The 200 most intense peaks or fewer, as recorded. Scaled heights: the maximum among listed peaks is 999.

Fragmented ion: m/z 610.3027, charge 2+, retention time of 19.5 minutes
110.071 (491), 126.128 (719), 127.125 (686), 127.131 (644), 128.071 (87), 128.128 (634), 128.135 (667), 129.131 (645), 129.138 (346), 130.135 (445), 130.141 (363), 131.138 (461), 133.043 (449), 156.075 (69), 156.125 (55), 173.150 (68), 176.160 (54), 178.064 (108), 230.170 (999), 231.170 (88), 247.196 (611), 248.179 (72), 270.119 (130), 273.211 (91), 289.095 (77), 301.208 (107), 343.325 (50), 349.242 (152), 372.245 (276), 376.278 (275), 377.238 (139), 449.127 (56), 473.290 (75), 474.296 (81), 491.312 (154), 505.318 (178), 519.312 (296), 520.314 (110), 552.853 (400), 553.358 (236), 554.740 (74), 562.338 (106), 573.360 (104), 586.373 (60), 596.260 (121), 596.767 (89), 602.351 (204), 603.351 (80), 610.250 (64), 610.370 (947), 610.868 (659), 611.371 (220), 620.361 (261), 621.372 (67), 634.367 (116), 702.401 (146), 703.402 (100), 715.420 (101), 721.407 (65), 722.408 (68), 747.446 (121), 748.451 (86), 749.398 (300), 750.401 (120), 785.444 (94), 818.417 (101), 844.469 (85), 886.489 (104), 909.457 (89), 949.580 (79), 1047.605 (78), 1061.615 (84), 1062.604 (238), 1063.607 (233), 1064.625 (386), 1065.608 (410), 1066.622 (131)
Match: [TMT6plex]-FPVEM[Oxidation]THN
Confidence: possible
Observed mass: 1218.591 Da
Peak labels: 270.119 is y2, 377.238 is b1, 474.296 is b2, 573.360 is b3, 702.401 is b4, 785.444 is b5-64, 886.489 is b6-64, 349.242 is a1, 110.071 is immonium H, 230.170 is intact tag, 126.128 is reporter ion, 127.125 is reporter ion, 127.131 is reporter ion, 128.128 is reporter ion, 128.135 is reporter ion, 129.131 is reporter ion, 129.138 is reporter ion, 130.135 is reporter ion, 130.141 is reporter ion, 131.138 is reporter ion, 703.402 is b4 isotope

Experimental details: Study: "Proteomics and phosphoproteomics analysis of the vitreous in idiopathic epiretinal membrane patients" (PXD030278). The analysed material came from Homo sapiens. Sample details: material: vitreous humor. The protein sample was treated with trypsin for digestion. Measured on Orbitrap Exploris 480 (HCD).